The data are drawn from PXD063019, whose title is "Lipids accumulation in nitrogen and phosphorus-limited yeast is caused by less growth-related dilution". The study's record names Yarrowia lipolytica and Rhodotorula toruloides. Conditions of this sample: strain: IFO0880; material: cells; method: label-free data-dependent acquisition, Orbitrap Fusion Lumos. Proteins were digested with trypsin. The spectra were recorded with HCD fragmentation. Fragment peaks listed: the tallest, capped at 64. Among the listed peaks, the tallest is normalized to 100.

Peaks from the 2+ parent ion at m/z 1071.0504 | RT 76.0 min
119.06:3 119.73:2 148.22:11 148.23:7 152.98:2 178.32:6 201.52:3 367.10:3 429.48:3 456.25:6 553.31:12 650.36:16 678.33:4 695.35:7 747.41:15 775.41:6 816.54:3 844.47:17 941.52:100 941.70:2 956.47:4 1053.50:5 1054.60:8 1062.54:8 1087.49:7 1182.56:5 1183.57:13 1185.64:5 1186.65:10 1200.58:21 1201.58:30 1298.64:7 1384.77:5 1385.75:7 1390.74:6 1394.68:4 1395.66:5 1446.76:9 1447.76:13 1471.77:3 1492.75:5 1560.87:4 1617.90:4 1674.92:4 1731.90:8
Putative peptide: PANGAGGGLGGFMLPPPPPPPSR (confidence 0.90)
Modifications: none | Chemical formula: C97H149N27O26S | Calculated mass: 2140.0888 Da | Cleavages seen: 9 of 22 | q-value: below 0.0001 | Neutral mass: 2140.086 Da | Order not fixed by the main ion series: P1-L9, G10-F12, P20-R23
Peak assignments:
119.06 3 none
119.73 2 none
148.22 11 none
148.23 7 none
152.98 2 none
178.32 6 none
201.52 3 none
367.10 3 none
429.48 3 none
456.25 6 y4
553.31 12 y5
650.36 16 y6
678.33 4 b9-NH3
695.35 7 b9
747.41 15 y7
775.41 6 none
816.54 3 none
844.47 17 y8
941.52 100 y9
941.70 2 none
956.47 4 b12
1053.50 5 none
1054.60 8 y10
1062.54 8 precursor-NH3++
1087.49 7 b13
1182.56 5 b14-H2O
1183.57 13 b14-NH3
1185.64 5 y11
1186.65 10 none
1200.58 21 b14
1201.58 30 b14 M+1
1298.64 7 none
1384.77 5 none
1385.75 7 none
1390.74 6 none
1394.68 4 b16
1395.66 5 none
1446.76 9 y14
1447.76 13 y14 M+1
1471.77 3 none
1492.75 5 none
1560.87 4 none
1617.90 4 none
1674.92 4 none
1731.90 8 none